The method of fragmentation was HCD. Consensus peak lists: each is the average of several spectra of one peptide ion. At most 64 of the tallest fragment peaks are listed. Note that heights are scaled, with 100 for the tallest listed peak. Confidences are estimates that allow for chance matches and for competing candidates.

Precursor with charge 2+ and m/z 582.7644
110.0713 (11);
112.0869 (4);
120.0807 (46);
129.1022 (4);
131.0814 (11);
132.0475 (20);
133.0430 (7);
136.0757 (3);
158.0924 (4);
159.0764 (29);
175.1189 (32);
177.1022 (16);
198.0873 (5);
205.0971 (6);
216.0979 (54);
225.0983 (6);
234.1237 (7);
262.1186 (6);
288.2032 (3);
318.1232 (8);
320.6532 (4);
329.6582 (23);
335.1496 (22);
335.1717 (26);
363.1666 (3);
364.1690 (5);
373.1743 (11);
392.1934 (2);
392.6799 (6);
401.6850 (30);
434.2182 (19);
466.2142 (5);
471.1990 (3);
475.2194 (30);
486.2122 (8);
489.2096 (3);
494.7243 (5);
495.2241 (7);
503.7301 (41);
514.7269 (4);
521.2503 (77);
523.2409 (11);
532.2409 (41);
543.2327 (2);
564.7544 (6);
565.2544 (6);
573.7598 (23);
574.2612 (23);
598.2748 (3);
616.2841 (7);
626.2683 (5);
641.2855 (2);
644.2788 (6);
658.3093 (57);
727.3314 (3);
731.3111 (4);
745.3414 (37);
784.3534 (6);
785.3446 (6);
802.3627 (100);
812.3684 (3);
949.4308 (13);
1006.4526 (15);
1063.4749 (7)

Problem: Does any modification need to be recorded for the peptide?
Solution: Affirmative: carbamidomethylation on C10.

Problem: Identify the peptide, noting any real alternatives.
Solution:
  TGGFGSHSVC(+57.02)R [0.99]

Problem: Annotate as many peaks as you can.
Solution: 175.1189: y1; 335.1496: y2; 434.2182: y3; 521.2503: y4; 658.3093: y5; 329.6582: y5++; 745.3414: y6; 373.1743: y6++; 802.3627: y7; 401.6850: y7++; 949.4308: y8; 475.2194: y8++; 1006.4526: y9; 503.7301: y9++; 1063.4749: y10; 532.2409: y10++; 159.0764: b2; 216.0979: b3; 363.1666: b4; 644.2788: b7; 731.3111: b8; 158.0924: y1-NH3; 318.1232: y2-NH3; 641.2855: y5-NH3; 320.6532: y5-H2O++; 727.3314: y6-H2O; 364.1690: y6-H2O++; 784.3534: y7-H2O; 392.6799: y7-H2O++; 466.2142: y8-H2O++; 494.7243: y9-H2O++; 523.2409: y10-H2O++; 198.0873: b3-H2O; 489.2096: b6-H2O; 626.2683: b7-H2O; 812.3684: b9-H2O; 131.0814: a2; 335.1717: a4; 616.2841: a7; 573.7598: parent-H2O++; 177.1022: internal GF-CO; 205.0971: internal GF; 225.0983: internal SH; 262.1186: internal GGF; 110.0713: imm(H); 112.0869: imm(R-NH3); 120.0807: imm(F); 133.0430: imm(C(cam)); 574.2612: parent-H2O++ M+1; 785.3446: y7-H2O M+1

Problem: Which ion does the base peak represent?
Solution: m/z 802.3627 represents y7, namely the last 7 residues (GSHSVCR), charge 1+.

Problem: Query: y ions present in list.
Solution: y1, y2, y3, y4, y5, y6, y7, y8, y9 and y10.